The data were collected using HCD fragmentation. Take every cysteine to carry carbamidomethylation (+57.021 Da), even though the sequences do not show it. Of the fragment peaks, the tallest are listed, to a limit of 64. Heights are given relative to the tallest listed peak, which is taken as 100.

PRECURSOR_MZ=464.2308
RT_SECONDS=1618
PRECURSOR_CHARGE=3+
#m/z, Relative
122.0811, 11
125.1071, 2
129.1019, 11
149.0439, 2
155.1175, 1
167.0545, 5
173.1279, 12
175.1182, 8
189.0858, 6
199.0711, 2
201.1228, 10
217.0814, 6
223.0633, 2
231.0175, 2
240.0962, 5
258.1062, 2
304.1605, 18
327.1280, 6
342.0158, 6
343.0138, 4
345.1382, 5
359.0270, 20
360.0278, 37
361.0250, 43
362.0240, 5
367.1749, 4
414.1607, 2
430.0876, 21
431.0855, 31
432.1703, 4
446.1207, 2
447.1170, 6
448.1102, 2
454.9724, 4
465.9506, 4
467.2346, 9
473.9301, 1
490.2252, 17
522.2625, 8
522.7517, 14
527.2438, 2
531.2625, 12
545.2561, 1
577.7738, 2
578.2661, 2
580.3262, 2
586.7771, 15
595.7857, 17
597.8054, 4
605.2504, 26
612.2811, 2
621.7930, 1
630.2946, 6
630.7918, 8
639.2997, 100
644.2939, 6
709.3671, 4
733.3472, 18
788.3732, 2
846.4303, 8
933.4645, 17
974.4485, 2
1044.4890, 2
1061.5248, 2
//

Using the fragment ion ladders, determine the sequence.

The precursor's neutral mass is 1389.671 Da, given m/z 464.2308 and charge 3+.

From the C-terminus, the y series, with water plus one proton (19.018) as its origin:
y1 175.1182: +156.1004 = R
y2 304.1605: +129.0423 = E
y? 490.2252: +186.0647 = perhaps W, or A + D, or E + G (order unknown)
y? 605.2504: +115.0252 = D
y? 733.3472: +128.0968 = K
y? 846.4303: +113.0831 = L/I
y? 933.4645: +87.0342 = S
y? 1061.5248: +128.0603 = Q
From: last y ion; to: whole peptide (MH+); difference: 329.15 = a gap, not read here

b ladder (N-terminus first), start = proton (1.007):
b2 201.1228: +200.1155 = perhaps L/I + S, or T + V (order unknown)
b? 545.2561: +344.1333 = a gap, not read here

Given the precursor mass, the b ion at 201.1228 and the y ion at 1061.5248 break bonds that are 129.04 apart: E

What the steps support is <gap 200.1155>EQSLKD<gap 186.0647>ER; they leave the rest open. Any L could be I.

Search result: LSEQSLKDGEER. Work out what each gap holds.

LS weighs 200.116, for the gap of 200.1155.
GE weighs 186.064, for the gap of 186.0647.
The whole peptide comes to 1389.674 Da, against 1389.671 measured.

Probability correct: 99%
Peak annotations:
173.13 → a2
175.12 → y1
189.09 → internal SE-28
199.07 → internal SE-18
201.12 → b2
217.08 → internal SE
240.10 → internal EQ-18
258.11 → internal EQ
304.16 → y2
327.13 → internal SEQ-18
345.14 → internal SEQ
367.17 → y6(2+)
432.17 → internal SEQS
467.23 → y8(2+)
490.23 → y4
522.26 → y9-18(2+)
522.75 → y9-17(2+)
527.24 → b5-18
531.26 → y9(2+)
545.26 → b5
586.78 → y10-18(2+)
595.79 → y10(2+)
605.25 → y5
630.29 → y11-18(2+)
630.79 → y11-17(2+)
639.30 → y11(2+)
733.35 → y6
846.43 → y7
933.46 → y8
1044.49 → y9-17
1061.52 → y9